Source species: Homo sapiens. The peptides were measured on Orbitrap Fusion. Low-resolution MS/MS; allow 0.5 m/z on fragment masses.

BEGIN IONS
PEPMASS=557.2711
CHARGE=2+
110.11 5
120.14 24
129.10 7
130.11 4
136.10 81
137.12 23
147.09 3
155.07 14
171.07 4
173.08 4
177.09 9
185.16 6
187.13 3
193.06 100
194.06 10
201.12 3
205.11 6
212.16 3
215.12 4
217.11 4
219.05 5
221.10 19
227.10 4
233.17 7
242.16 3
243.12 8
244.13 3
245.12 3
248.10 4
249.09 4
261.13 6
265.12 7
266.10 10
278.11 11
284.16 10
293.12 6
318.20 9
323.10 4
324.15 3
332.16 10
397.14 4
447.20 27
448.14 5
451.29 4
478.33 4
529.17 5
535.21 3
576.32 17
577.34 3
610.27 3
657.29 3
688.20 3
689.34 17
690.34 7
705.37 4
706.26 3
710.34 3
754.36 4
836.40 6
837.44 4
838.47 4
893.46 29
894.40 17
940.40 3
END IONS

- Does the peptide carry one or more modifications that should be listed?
  Yes. What should be reported: a heavy SILAC label on K9.

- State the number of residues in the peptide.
  Peptide length = 9 residues.

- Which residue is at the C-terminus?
  Lysine, written K.

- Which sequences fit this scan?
  GYGFIEYEK[+8.0142] (confidence 0.99)

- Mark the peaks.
  155.07,y1+
284.16,y2+
447.20,y3+
576.32,y4+
689.34,y5+
836.40,y6+
893.46,y7+
221.10,b2+
278.11,b3+
266.10,y2-H2O+
193.06,a2+
397.14,a4+
120.14,imm(F)
136.10,imm(Y)
448.14,y3+ M+1
577.34,y4+ M+1
690.34,y5+ M+1
837.44,y6+ M+1
894.40,y7+ M+1

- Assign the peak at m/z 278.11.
  The signal at m/z 278.11 is annotated b3+: the first 3 residues (GYG), charge 1+.

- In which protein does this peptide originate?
  Poly(U)-binding-splicing factor PUF60 (PUF60, Q9UHX1), residues 268 to 276.

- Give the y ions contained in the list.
  y1, y2, y3, y4, y5, y6 and y7.

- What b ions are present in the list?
  b2 and b3.